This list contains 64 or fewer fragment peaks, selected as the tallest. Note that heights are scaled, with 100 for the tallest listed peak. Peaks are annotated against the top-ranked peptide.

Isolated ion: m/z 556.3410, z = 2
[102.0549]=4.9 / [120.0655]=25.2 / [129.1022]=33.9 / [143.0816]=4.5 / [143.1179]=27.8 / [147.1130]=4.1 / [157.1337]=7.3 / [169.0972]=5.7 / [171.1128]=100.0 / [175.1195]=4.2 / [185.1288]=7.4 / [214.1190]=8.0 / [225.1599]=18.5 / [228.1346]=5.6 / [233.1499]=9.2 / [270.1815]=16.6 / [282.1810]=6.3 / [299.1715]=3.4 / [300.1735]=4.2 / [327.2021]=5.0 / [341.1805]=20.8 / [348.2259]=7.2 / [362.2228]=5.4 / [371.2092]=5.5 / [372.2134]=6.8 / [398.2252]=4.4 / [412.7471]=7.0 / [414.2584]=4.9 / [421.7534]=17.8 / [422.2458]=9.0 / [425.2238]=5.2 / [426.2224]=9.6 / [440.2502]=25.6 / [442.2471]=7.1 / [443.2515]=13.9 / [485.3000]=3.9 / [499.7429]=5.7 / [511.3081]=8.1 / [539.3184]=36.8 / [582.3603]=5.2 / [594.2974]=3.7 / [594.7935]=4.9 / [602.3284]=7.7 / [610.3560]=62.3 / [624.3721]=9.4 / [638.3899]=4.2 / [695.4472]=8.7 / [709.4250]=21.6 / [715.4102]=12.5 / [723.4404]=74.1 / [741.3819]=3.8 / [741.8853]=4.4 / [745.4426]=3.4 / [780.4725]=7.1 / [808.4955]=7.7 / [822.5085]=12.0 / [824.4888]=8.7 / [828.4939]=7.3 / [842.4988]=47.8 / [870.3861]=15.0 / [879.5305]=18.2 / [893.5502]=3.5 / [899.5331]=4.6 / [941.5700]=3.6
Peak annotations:
* 171.1128 = b2
* 610.3560 = b6
* 842.4988 = y8
* 539.3184 = int PDKVV
* 143.1179 = a2
* 440.2502 = int VPDK
* 120.0655 = y1
* 709.4250 = b7
* 341.1805 = int PDK
* 879.5305 = b9
* 421.7534 = y8++
* 270.1815 = b3
* 233.1499 = y2
* 824.4888 = y8-H2O
* 808.4955 = b8
* 185.1288 = int AL
* 157.1337 = int AL-CO
* 412.7471 = y8-H2O++
* 582.3603 = a6
* 102.0549 = y1-H2O
* 941.5700 = y9
* 745.4426 = y7
Best match: VAVPDKVVALT (99%)
Mods: none | Formula: C51H90N12O15 | Monoisotopic mass: 1110.6649 Da | Cleavages seen: 8 of 10 | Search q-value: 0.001 | Protein: Polysaccharide deacetylase (Amuc_1500, B2UL49) | Residues: 84-94 | Taxon: Akkermansia muciniphila | Stretches of unproven order: V1-A2, D5-K6

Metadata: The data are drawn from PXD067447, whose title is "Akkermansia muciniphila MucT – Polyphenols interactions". The analysed material came from Akkermansia muciniphila ATCC BAA-835. Experimental condition: strain: MucT (ATCC BAA-835); material: cells; medium: basal medium; treatment: vehicle control; time: 21 h. Peptides were produced with trypsin as the protease. Tandem mass spectra were obtained on Orbitrap Exploris 480 by means of HCD fragmentation.